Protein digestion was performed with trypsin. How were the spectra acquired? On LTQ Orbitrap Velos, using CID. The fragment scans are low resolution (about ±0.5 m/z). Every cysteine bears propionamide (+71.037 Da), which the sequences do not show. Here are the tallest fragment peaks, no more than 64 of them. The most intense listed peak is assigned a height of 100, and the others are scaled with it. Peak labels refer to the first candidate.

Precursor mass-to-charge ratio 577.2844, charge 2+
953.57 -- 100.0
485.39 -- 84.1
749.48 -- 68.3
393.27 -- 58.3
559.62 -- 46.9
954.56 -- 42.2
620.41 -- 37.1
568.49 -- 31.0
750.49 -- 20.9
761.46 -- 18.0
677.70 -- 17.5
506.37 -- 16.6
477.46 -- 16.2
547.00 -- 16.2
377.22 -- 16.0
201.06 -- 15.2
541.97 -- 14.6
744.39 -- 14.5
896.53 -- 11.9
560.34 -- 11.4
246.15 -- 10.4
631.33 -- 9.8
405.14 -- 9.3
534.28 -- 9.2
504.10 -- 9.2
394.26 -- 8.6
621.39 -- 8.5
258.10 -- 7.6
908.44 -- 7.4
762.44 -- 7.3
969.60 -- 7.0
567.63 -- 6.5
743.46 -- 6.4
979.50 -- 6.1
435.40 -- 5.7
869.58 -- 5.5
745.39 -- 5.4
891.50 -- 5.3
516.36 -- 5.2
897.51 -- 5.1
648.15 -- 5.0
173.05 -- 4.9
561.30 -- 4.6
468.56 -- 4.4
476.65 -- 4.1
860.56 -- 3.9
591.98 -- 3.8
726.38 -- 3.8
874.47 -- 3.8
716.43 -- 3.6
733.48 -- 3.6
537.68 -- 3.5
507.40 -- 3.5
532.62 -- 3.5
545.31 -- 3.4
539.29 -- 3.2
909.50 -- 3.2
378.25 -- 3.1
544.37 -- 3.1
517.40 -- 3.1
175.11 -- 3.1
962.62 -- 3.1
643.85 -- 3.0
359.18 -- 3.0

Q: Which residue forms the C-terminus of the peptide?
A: R = arginine.

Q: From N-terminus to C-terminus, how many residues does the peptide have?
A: Residue count: 10.

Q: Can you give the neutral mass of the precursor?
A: 1152.554 Da, where the mass equals 2 times (m/z − 1.00728).

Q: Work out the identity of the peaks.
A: y(1) +R at 175.11, y(2) +A at 246.15, y(3) +F at 393.27, y(4) +I at 506.37, y(5) +N at 620.41, y(6) +E at 749.48, y(7) +F at 896.53, y(8) +G at 953.57, y(8)++ at 477.46, y(9)++ +E at 541.97, b(2) +AE at 201.06, b(3) +G at 258.10, b(4) +F at 405.14, b(5) +E at 534.28, b(7) +NI at 761.46, b(8) +F at 908.44, b(9) +A at 979.50, b(5)-H2O at 516.36, b(6)-NH3 at 631.33, b(7)-H2O at 743.46, b(7)-NH3 at 744.39, b(8)-NH3 at 891.50, a(4) at 377.22, parent-H2O++ at 568.49, y(3) iso1 at 394.26, y(4) iso1 at 507.40, y(5) iso1 at 621.39, b(7)-NH3 iso1 at 745.39, y(6) iso1 at 750.49, b(7) iso1 at 762.44, y(7) iso1 at 897.51, b(8) iso1 at 909.50, y(8) iso1 at 954.56

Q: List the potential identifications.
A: AEGFENIFAR (99%)

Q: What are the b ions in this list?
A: b2, b3, b4, b5, b7, b8 and b9.